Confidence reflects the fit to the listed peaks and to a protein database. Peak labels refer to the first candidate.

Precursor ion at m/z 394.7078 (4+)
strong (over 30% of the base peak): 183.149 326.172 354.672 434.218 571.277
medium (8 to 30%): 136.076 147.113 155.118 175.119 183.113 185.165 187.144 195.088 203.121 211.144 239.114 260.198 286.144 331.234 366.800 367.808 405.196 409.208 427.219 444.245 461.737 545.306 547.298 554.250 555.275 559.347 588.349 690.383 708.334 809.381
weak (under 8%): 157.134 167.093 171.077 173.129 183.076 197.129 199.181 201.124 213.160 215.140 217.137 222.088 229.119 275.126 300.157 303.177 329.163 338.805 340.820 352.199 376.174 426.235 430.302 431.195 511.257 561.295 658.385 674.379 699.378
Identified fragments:
mz,ion
175.119,y1 +R
303.177,y2 +Q
434.218,y3 +M
571.277,y4 +H
286.144,y4(2+)
708.334,y5 +H
354.672,y5(2+)
809.381,y6 +T
405.196,y6(2+)
461.737,y7(2+) +I
211.144,b2 +PI
326.172,b3 +D
427.219,b4 +T
555.275,b5 +Q
554.250,y4-NH3
409.208,b4-H2O
183.149,a2
185.165,internal-VI-CO
187.144,internal-IT-CO
197.129,internal-IT-H2O
201.124,internal-ID-CO
213.160,internal-VI
215.140,internal-IT
229.119,internal-ID
239.114,internal-TH
275.126,internal-HH
352.199,internal-ITH
376.174,internal-THH
Best match: PIDTQVITHHMQR, secure
Modifications: none | Elemental formula: C67H110N22O20S | Theoretical neutral mass: 1574.7987 Da | Error: +2.1 ppm | Backbone bonds with an ion: 11 of 12 | Observed mass: 1574.802 Da | Stretches of unproven order: P1-I2

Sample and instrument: Recorded for this sample: organism: Meandrina meandrites; material: coral nubbin (tissue with skeleton). The enzyme used for digestion was trypsin. MS/MS acquired on Orbitrap Fusion Lumos.